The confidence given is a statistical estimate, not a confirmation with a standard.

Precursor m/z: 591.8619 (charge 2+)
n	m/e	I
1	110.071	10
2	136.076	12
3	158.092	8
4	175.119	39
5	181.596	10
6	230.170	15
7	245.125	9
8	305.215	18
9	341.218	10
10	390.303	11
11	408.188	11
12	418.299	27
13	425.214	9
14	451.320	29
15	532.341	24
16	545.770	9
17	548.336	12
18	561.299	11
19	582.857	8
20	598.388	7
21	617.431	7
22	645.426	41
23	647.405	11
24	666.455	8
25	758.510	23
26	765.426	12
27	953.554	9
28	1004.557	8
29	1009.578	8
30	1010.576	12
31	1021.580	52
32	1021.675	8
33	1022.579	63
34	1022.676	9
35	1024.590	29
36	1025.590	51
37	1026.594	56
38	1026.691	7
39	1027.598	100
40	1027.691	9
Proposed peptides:
1) (+304.21)-INLIYSR	99%
Modifications: a TMTpro tag on the N-terminus
Molecular formula: C48[13C]7H92N12[15N]2O14
Calculated mass: 1181.7093 Da
Precursor error: -0.0 ppm
Matched intensity: 33%
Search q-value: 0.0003
Species: Mus musculus
Peaks accounted for: 175.119: y1+ +R | 425.214: y3+ +YS | 765.426: y6+ +NLI | 418.299: b1+ +(+304.21)-I | 532.341: b2+ +N | 645.426: b3+ +L | 758.510: b4+ +I | 158.092: y1-NH3+ | 245.125: y2-NH3+ | 408.188: y3-NH3+ | 390.303: a1+ | 617.431: a3+ | 582.857: parent-H2O++ | 341.218: internal NLI | 136.076: imm(Y) | 305.215: intact tag

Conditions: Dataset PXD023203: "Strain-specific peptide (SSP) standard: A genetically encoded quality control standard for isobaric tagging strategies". The biological material was derived from Mus musculus. Mouse liver proteins digested with trypsin, peptides labelled with TMTpro 16-plex, pooled 1:1 across channels, C18 SPE; Orbitrap Eclipse LC-MS with hrMS2, SPS-MS3 or RTS-MS3 acquisition, with or without FAIMS. Recorded for this sample: material: liver; mixed channels: liver from 8 mouse strains (129S1/SvImJ, A/J, C57BL/6J, CAST/EiJ, NOD/ShiLtJ, NZO/HlLtJ, PWK/PhJ, WSB/EiJ). Proteolytic enzyme: trypsin. How were the spectra acquired? On Orbitrap Eclipse, using HCD.